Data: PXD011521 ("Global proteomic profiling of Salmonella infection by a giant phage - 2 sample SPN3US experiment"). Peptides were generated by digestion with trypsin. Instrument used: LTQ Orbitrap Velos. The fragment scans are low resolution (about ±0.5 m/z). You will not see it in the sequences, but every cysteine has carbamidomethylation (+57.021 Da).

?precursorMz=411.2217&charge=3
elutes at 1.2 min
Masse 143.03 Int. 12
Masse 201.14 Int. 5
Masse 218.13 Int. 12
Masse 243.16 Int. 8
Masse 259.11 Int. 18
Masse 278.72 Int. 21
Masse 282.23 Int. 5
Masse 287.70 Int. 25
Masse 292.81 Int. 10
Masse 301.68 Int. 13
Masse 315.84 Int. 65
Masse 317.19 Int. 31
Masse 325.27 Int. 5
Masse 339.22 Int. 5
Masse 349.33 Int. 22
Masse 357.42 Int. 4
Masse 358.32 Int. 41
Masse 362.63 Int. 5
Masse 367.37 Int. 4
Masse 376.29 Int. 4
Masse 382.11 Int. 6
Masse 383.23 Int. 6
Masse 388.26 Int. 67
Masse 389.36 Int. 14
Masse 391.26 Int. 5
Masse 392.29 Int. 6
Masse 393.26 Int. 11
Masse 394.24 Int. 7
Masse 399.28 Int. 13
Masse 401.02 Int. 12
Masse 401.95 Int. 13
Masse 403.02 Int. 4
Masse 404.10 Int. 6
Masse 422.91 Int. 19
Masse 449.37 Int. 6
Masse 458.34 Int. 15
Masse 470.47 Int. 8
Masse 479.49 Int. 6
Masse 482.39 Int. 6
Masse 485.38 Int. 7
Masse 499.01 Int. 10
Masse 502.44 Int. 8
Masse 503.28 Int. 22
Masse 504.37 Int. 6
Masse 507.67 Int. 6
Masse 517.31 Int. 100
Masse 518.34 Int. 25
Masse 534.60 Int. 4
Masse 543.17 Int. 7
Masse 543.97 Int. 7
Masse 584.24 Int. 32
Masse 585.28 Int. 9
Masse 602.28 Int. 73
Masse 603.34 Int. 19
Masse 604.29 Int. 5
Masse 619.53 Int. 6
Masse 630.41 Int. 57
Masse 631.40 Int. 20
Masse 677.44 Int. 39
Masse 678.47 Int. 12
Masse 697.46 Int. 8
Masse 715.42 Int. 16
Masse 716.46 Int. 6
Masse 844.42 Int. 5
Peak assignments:
m/z 218.13: y2
m/z 317.19: y3
m/z 388.26: y4
m/z 517.31: y5
m/z 259.11: y5(2+)
m/z 630.41: y6
m/z 315.84: y6(2+)
m/z 470.47: y9(2+)
m/z 503.28: b4
m/z 602.28: b5
m/z 301.68: b5(2+)
m/z 715.42: b6
m/z 358.32: b6(2+)
m/z 844.42: b7
m/z 422.91: b7(2+)
m/z 458.34: b8(2+)
m/z 201.14: y2-NH3
m/z 584.24: b5-H2O
m/z 292.81: b5-H2O(2+)
m/z 349.33: b6-H2O(2+)
m/z 499.01: b9-H2O(2+)
m/z 389.36: y4 M+1
m/z 504.37: b4 M+1
m/z 518.34: y5 M+1
m/z 585.28: b5-H2O M+1
m/z 603.34: b5 M+1
m/z 631.40: y6 M+1
m/z 716.46: b6 M+1
Candidate peptides:
1. EM(diox)LPVLEAVAK, 85%
2. something else, 15%
Chemical formula: C54H94N12O18S; Theoretical neutral mass: 1230.6530 Da; Explained intensity: 70%; Bonds covered: 7 of 10; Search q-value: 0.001